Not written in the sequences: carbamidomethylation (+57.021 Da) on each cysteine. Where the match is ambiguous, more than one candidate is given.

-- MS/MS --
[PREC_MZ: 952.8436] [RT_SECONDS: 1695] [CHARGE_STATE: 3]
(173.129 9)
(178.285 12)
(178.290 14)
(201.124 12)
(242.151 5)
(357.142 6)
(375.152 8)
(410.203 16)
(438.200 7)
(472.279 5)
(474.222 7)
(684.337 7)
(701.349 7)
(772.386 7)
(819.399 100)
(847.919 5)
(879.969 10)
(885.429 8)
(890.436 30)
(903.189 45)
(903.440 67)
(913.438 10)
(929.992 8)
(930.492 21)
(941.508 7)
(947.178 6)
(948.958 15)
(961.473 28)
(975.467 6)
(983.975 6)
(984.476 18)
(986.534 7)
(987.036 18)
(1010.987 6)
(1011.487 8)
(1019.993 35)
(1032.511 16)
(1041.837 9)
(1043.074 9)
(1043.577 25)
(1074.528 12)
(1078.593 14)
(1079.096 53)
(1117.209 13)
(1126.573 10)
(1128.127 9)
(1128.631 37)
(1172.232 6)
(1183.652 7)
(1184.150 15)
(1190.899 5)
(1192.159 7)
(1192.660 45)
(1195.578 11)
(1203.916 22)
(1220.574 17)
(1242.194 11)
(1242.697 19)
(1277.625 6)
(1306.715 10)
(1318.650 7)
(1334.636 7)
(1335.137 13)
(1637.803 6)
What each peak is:
- y21-NH3²⁺ isotope, 1184.15
- y19²⁺, 1078.59
- b17-NH3²⁺, 879.97
- y18²⁺, 1043.07
- y20²⁺, 1128.13
- y16²⁺, 929.99
- b4, 375.15
- y21²⁺, 1192.16
- b5, 474.22
- b8, 772.39
- y17²⁺, 986.53
- y21-NH3²⁺, 1183.65
- b7, 701.35
- parent-NH3³⁺, 947.18
- b4-H2O, 357.14
Ranked matches:
#1 GSTEVQVALLTAQINHLQGHFAEHKK: 0.90
Modified residues: none
Elemental formula: C126H202N38O38
Calculated monoisotopic mass: 2855.5042 Da
Mass error: +1.7 ppm
Bonds covered: 7 of 25
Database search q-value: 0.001
Neutral mass: 2855.509 Da
Peptide ends: one end was not made by the enzyme

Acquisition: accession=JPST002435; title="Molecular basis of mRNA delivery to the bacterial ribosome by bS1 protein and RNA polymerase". Sample source (organism): Escherichia coli. Sample details: fraction: peptide SEC fraction 6. Cleavage enzyme: trypsin. MS/MS on Orbitrap Fusion Lumos, fragmentation by HCD.